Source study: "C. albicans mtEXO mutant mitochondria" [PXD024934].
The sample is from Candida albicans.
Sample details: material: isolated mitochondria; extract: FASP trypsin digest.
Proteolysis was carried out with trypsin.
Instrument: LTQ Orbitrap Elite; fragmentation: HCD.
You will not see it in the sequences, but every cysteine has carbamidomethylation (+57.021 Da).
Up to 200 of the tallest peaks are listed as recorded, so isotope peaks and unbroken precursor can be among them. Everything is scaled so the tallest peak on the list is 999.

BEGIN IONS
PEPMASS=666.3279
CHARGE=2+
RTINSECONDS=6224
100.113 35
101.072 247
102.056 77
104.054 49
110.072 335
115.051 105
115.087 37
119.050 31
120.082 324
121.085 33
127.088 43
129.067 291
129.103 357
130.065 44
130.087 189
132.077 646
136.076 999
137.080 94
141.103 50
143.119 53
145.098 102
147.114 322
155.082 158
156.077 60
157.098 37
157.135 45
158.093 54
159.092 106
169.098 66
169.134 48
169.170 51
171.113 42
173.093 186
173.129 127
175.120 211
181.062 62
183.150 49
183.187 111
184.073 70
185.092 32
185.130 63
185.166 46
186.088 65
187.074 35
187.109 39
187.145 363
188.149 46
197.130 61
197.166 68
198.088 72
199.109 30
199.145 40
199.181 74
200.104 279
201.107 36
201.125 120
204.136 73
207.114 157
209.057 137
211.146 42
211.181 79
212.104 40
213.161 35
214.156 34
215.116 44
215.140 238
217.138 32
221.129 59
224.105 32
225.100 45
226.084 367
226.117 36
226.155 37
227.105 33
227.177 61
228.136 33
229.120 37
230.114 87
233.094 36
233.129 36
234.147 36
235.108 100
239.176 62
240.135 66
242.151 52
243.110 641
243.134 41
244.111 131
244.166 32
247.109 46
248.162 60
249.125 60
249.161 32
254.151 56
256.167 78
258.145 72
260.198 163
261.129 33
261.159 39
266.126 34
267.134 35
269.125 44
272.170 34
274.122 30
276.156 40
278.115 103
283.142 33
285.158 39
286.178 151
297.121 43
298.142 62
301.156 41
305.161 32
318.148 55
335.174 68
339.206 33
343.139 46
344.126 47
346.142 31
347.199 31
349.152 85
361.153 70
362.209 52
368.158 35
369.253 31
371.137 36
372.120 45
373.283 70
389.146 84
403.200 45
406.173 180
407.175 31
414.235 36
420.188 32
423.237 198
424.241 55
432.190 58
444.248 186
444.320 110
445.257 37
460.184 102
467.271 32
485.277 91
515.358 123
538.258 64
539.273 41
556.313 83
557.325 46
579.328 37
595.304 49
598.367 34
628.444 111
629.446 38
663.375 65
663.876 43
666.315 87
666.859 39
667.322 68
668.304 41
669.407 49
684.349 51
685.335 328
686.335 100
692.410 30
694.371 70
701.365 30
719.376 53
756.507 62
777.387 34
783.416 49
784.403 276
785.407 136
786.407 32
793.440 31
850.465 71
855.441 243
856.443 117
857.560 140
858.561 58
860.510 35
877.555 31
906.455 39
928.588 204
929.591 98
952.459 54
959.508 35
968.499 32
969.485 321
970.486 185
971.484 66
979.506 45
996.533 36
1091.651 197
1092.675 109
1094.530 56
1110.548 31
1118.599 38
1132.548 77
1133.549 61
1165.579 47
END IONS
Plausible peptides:
  GAAYNAVFN[Deamidated]TFR (prob. 0.99)
Share of listed intensity explained: 28%; Source protein: Cytochrome b-c1 complex subunit 8, mitochondrial (QCR8, A0A1D8PHA2); Location: 40-51; Protein's organism: Candida albicans
Assigned peaks:
ion	m/z
a2	101.072
imm F	120.082
imm F iso1	121.085
b2	129.067
imm Y	136.076
imm Y iso1	137.080
y1-NH3	158.093
y1	175.120
b3	200.104
b3 iso1	201.107
internal-NAV	285.158
y2-NH3	305.161
internal-AYN	349.152
internal-AAYN	420.188
y3	423.237
y3 iso1	424.241
b5-NH3	460.184
y5-NH3	668.304
y5	685.335
y5 iso1	686.335
y6	784.403
y6 iso1	785.407
y6 iso2	786.407
y7	855.441
y7 iso1	856.443
y8-NH3	952.459
y8	969.485
y8 iso1	970.486
y8 iso2	971.484
y9	1132.548
y9 iso1	1133.549